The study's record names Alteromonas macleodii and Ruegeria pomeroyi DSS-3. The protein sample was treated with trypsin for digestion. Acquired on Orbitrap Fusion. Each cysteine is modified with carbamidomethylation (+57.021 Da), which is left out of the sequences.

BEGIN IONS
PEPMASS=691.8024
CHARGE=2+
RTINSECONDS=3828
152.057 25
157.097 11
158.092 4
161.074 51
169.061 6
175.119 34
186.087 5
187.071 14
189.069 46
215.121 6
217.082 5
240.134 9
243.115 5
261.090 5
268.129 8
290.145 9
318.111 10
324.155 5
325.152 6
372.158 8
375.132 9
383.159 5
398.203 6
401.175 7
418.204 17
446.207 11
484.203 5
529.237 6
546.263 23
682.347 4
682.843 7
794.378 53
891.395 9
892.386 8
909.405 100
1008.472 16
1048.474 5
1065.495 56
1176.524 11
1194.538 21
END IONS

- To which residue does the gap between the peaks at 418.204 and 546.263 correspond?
  A gap of 128.059 fits glutamine (Q), residue mass 128.059.

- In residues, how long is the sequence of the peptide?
  It has 12 residues.

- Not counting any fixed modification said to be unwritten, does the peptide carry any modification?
  The answer is no.

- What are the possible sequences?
  GMEGVDTFQQDR
Conf.: very strong, 99%

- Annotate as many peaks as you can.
  int(GV) at 157.097 | y1-NH3 at 158.092 | a2 at 161.074 | int(EG-H2O) at 169.061 | y1 at 175.119 | int(EG) at 187.071 | b2 at 189.069 | int(DT) at 217.082 | int(ME) at 261.090 | y2 at 290.145 | b3 at 318.111 | b4 at 375.132 | y3-NH3 at 401.175 | y3 at 418.204 | y4-NH3 at 529.237 | y4 at 546.263 | y6 at 794.378 | y7-H2O at 891.395 | y7-NH3 at 892.386 | y7 at 909.405 | y8 at 1008.472 | y9-NH3 at 1048.474 | y9 at 1065.495 | y10-H2O at 1176.524 | y10 at 1194.538

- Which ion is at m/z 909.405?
  The signal at m/z 909.405 is annotated y7: the last 7 residues (DTFQQDR), charge 1+.

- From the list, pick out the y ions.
  y1, y2, y3, y4, y6, y7, y8, y9 and y10.

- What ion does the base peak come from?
  Peak m/z 909.405 -> y7: the last 7 residues (DTFQQDR), charge 1+.

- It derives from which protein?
  5-bromo-4-chloroindolyl phosphate hydrolysis protein (SPO2985, Q5LP65, Ruegeria pomeroyi), residues 154 to 165.